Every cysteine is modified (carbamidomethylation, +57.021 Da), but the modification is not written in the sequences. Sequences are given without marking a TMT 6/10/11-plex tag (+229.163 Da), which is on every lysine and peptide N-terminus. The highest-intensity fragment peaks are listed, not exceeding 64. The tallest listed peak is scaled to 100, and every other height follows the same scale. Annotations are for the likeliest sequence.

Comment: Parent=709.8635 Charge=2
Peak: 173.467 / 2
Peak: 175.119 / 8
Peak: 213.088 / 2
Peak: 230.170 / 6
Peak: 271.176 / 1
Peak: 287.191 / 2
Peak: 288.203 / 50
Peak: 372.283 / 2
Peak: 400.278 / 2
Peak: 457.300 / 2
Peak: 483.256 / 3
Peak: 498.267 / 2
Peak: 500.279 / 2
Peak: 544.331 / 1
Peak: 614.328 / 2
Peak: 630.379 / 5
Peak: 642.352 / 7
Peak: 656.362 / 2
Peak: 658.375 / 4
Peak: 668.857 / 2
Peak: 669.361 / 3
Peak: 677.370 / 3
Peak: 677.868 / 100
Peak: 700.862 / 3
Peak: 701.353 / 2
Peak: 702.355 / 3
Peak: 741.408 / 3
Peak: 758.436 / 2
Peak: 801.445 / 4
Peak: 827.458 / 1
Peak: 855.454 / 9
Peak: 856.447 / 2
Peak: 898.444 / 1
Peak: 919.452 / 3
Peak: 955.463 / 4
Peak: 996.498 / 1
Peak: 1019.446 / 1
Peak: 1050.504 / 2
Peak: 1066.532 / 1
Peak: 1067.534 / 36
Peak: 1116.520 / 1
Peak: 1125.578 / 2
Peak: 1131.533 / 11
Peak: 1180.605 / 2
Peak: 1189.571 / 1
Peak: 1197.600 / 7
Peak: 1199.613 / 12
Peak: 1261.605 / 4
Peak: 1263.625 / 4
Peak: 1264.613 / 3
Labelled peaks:
- y1, 175.119
- y2, 288.203
- y4, 500.279
- y5, 614.328
- y9, 1019.446
- b1, 287.191
- b2, 400.278
- b3, 457.300
- b4, 544.331
- b5, 658.375
- b7, 919.452
- b9, 1131.533
- y2-NH3, 271.176
- y4-NH3, 483.256
- y8-CH4SO, 898.444
- y9-CH4SO, 955.463
- b6-CH4SO, 741.408
- b7-CH4SO, 855.454
- b9-CH4SO, 1067.534
- a2, 372.283
- a5, 630.379
- prec-CH4SO^2, 677.868
- prec-H2O^2, 700.862
- prec-NH3^2, 701.353
- cleaved tag, 230.170
Call: GLGSNM[Oxidation]NPDIR
Confidence: fairly high, 90%
PTMs: oxidation on M6; Molecular formula: C55[13C]4H100N17[15N]O20S; Calculated monoisotopic mass: 1417.7187 Da; Error: -4.4 ppm; Intensity explained: 78%; Backbone bonds with an ion: 9 of 10

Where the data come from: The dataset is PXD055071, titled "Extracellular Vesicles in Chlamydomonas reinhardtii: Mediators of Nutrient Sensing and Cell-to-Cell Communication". The sample analysed here came from Chlamydomonas reinhardtii. Sample conditions: material: extracellular vesicles from culture medium. Peptides were generated by digestion with trypsin. Instrument and fragmentation method: Orbitrap Fusion, HCD.